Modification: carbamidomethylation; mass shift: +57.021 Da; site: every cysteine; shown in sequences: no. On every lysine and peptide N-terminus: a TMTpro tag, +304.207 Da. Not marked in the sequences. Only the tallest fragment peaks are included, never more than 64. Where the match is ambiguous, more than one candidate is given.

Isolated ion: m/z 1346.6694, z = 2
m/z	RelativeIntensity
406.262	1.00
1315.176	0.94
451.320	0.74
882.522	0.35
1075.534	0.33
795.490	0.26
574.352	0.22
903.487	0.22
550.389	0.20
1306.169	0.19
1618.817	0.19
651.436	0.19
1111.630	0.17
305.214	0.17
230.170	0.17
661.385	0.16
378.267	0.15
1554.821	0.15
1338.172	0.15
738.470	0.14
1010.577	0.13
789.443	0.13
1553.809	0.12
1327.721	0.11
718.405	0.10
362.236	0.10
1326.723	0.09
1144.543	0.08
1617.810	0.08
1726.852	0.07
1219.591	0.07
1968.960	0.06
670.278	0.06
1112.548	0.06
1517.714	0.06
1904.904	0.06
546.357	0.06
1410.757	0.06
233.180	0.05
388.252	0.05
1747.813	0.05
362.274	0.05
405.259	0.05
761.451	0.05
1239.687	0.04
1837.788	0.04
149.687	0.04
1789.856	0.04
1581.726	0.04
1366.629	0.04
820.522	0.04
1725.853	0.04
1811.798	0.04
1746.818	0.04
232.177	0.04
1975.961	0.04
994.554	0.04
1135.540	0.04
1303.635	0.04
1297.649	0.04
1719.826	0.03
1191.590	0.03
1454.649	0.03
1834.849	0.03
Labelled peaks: 451.320 [y1 +K] | 550.389 [y2 +V] | 651.436 [y3 +T] | 738.470 [y4 +S] | 795.490 [y5 +G] | 882.522 [y6 +S] | 1010.577 [y7 +Q] | 1111.630 [y8 +T] | 1239.687 [y9 +Q] | 1326.723 [y10 +S] | 1617.810 [y13 +GSM(ox)] | 1789.856 [y15 +GD] | 406.262 [b1 +T] | 574.352 [b3 +PA] | 661.385 [b4 +S] | 718.405 [b5 +G] | 789.443 [b6 +A] | 903.487 [b7 +N] | 1075.534 [b9 +GD] | 1219.591 [b11 +GS] | 1366.629 [b12 +M(ox)] | 1581.726 [b14 +SQ] | 1553.809 [y13-64] | 1725.853 [y15-64] | 1135.540 [y21-17^2] | 1517.714 [b14-64] | 1746.818 [b16-64] | 378.267 [a1] | 546.357 [a3] | 761.451 [a6] | 1191.590 [a11] | 305.214 [cleaved tag] | 1327.721 [y10 M+1] | 1554.821 [y13-64 M+1] | 1726.852 [y15-64 M+1] | 1747.813 [b16-64 M+1]
Peptide call: TPASGANGDGSM(ox)SQTQSGSTVK [near certain, 99%]
Monoisotopic mass: 2691.3267 Da
Share of listed intensity explained: 68%
Bond coverage: 18 of 21
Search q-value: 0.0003
Protein match: Protease 1 (P15636)
Residues: 290-311
Protein's organism: Achromobacter lyticus
Neutral mass: 2691.324 Da
Peptide ends: one end was not made by the enzyme
Order taken from the database: P2-A3, G8-D9, G10-S11

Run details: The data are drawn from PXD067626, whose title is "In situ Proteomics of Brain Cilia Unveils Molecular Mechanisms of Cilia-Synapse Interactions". The sample comes from Mus musculus. Streptavidin bead enrichment of biotinylated proteins, on-bead trypsin digestion, TMTpro labelling, pooling, high-pH reversed-phase fractionation (6 or 12 fractions); nanoLC on Accucore C18 with FAIMS on Orbitrap Exploris 480 or Ascend, HCD MS2. Sample details: extract: streptavidin-enriched biotinylated proteins; fraction: fraction 5. Protein digestion was performed with trypsin. Fragmented using HCD.